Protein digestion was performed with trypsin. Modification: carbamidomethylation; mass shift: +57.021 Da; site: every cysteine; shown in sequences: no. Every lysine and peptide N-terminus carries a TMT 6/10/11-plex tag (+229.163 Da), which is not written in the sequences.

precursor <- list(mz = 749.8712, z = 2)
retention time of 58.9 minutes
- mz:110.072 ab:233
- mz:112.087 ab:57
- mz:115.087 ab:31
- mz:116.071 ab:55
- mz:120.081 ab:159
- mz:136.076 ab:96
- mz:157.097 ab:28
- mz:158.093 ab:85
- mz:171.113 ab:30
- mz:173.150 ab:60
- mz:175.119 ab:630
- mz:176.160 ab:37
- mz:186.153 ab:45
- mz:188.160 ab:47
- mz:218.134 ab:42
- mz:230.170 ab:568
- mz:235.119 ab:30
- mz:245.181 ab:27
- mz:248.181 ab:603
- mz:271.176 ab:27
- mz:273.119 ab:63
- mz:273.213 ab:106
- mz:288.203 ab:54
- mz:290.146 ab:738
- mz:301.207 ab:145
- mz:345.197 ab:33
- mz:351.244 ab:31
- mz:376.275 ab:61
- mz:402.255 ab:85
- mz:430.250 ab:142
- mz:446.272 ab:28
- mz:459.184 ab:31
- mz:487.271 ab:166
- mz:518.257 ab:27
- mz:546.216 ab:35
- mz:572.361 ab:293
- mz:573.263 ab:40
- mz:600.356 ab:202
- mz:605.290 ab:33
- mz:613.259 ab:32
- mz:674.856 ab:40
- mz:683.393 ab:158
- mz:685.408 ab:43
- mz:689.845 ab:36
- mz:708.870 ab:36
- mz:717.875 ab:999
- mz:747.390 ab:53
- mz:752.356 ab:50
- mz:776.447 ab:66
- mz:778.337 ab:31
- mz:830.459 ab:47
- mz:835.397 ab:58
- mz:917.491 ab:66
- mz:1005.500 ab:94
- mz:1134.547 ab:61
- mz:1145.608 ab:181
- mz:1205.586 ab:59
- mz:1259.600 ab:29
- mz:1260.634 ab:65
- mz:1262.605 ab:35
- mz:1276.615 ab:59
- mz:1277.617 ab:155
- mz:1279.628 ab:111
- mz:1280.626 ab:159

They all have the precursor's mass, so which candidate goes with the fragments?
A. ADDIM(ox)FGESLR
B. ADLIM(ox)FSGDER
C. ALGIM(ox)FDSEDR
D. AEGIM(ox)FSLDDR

D fits best. The matched b and y ions number 3 for A, 2 for B, 3 for C and 10 for D.

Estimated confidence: 99%
Peak assignments: immonium R-NH3 112.087, immonium F 120.081, y1-NH3+ 158.093, y1+ 175.119, tag ion 230.170, y2-NH3+ 273.119, a1+ 273.213, y2+ 290.146, b1+ 301.207, a2+ 402.255, b2+ 430.250, b3+ 487.271, y4+ 518.257, a4+ 572.361, b4+ 600.356, y5+ 605.290, b5-CH4SO+ 683.393, precursor-CH4SO++ 717.875, b5+ 747.390, y6+ 752.356, b6-CH4SO+ 830.459, y7-CH4SO+ 835.397, b7-CH4SO+ 917.491, y9-CH4SO+ 1005.500, y10-CH4SO+ 1134.547, b9-CH4SO+ 1145.608, b10-CH4SO+ 1260.634